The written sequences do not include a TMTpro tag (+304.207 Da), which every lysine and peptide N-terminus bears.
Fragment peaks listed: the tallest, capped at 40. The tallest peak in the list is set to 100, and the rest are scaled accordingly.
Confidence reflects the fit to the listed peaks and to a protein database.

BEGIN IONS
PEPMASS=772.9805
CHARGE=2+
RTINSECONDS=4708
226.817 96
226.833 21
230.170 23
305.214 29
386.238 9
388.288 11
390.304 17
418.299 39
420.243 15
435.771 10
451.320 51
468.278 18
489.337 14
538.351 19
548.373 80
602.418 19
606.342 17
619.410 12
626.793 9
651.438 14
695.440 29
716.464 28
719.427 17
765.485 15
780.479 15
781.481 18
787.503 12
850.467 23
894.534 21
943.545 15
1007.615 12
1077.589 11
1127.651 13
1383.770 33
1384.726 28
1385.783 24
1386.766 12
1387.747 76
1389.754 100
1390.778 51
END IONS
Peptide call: IALYELSK
Confidence: 99%
Could also be: none in contention
Mods: only the fixed ones
Elemental formula: C60[13C]14H123N11[15N]4O19
Monoisotopic mass: 1543.9471 Da
Error: -0.4 ppm
Matched intensity: 26%
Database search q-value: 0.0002
Observed mass: 1543.946 Da
Order not fixed by the main ion series: none
Matched peaks: cleaved tag = 305.21; a(1)+ = 390.30; b(1)+ = 418.30; y(1)+ = 451.32; b(2)+ = 489.34; y(2)+ = 538.35; b(3)+ = 602.42; y(3)+ = 651.44; b(4)+ = 765.49; y(4)+ = 780.48; b(5)+ = 894.53; y(5)+ = 943.55; b(6)+ = 1007.62
Probable second peptide in the scan: DVSIMPFK [z=2] - b(3)+ = 606.34; y(3)+ = 695.44; b(4)+ = 719.43; b(5)+ = 850.47

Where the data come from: For digestion, trypsin was used. Acquisition instrument: Orbitrap Fusion Lumos.